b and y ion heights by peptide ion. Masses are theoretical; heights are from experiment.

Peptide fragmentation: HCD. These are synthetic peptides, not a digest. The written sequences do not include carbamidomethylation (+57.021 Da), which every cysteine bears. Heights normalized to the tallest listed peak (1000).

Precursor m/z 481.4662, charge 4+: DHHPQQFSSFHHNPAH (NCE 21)
• 156.077/400 [y1]
• 288.138/200 [y5²⁺]
• 308.135/200 [b5²⁺]
• 372.165/100 [b6²⁺]
• 390.152/500 [b3]
• 511.904/1000 [y13³⁺]
• 517.234/200 [y9²⁺]
• 533.899/100 [b13³⁺]
• 589.929/200 [b15³⁺]
• 590.768/200 [y10²⁺]
• 654.797/200 [y11²⁺]

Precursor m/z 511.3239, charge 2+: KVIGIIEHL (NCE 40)
• 132.102/31 [y1]
• 228.171/109 [b2]
• 269.161/1000 [y2]
• 341.255/47 [b3]
• 398.203/297 [y3]
• 398.276/31 [b4]
• 511.287/125 [y4]
• 511.360/47 [b5]
• 624.372/16 [y5]
• 681.393/187 [y6]
• 753.487/31 [b7]
• 794.477/156 [y7]
• 893.545/31 [y8]

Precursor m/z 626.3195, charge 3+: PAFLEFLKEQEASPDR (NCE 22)
• 169.097/290 [b2]
• 175.119/100 [y1]
• 316.166/250 [b3]
• 387.199/90 [y3]
• 401.688/10 [y7²⁺]
• 429.250/120 [b4]
• 466.209/50 [y8²⁺]
• 474.231/130 [y4]
• 530.257/200 [y9²⁺]
• 538.295/50 [b9²⁺]
• 545.268/210 [y5]
• 558.292/170 [b5]
• 586.799/150 [y10²⁺]
• 602.324/80 [b10²⁺]
• 660.333/340 [y11²⁺]
• 666.845/190 [b11²⁺]
• 674.310/110 [y6]
• 702.364/90 [b12²⁺]
• 705.361/100 [b6]
• 724.854/630 [y12²⁺]
• 745.880/70 [b13²⁺]
• 781.396/460 [y13²⁺]
• 802.369/50 [y7]
• 818.445/130 [b7]
• 851.920/70 [b15²⁺]
• 854.931/1000 [y14²⁺]
• 890.449/270 [y15²⁺]
• 931.412/60 [y8]